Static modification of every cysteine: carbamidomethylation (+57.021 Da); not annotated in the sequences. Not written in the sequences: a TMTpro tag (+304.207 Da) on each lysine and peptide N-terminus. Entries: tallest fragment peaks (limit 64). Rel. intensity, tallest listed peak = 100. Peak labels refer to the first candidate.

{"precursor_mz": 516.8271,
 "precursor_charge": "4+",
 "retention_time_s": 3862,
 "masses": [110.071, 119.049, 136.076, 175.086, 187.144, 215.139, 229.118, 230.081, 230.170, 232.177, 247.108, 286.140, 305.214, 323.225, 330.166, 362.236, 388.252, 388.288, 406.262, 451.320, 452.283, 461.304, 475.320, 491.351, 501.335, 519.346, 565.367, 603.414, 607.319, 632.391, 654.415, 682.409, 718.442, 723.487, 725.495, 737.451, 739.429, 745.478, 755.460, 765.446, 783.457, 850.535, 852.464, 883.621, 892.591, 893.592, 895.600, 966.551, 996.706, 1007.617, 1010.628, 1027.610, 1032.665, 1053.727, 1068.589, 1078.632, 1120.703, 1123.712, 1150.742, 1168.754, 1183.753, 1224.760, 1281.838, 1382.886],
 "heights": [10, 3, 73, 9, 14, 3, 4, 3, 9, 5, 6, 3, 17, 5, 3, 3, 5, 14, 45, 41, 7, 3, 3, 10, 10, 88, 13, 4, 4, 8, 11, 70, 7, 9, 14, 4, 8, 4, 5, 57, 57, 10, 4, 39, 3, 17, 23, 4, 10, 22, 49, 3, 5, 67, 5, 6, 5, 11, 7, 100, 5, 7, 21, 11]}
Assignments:
m/z 451.320: y1
m/z 883.621: y2
m/z 996.706: y3
m/z 1053.727: y4
m/z 1168.754: y5
m/z 1281.838: y6
m/z 1382.886: y7
m/z 406.262: b1
m/z 519.346: b2
m/z 682.409: b3
m/z 783.457: b4
m/z 1068.589: b7
m/z 1150.742: y5-18
m/z 501.335: b2-18
m/z 765.446: b4-18
m/z 491.351: a2
m/z 654.415: a3
m/z 755.460: a4
m/z 187.144: int TI-28
m/z 215.139: int TI
m/z 229.118: int ID
m/z 286.140: int IDG
m/z 330.166: int TID
m/z 603.414: int GLK
m/z 718.442: int DGLK
m/z 136.076: Imm-Y
m/z 305.214: cleaved tag
Possible identities: {"TIYTIDGLKK": "secure"}
Monoisotopic mass: 2063.2812 Da | Error: -0.9 ppm | Matched intensity: 71%

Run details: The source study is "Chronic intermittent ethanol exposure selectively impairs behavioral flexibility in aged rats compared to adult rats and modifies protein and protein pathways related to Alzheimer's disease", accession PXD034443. Sample: Rattus norvegicus. Digestion was done with trypsin. The instrument in this experiment was Q Exactive HF.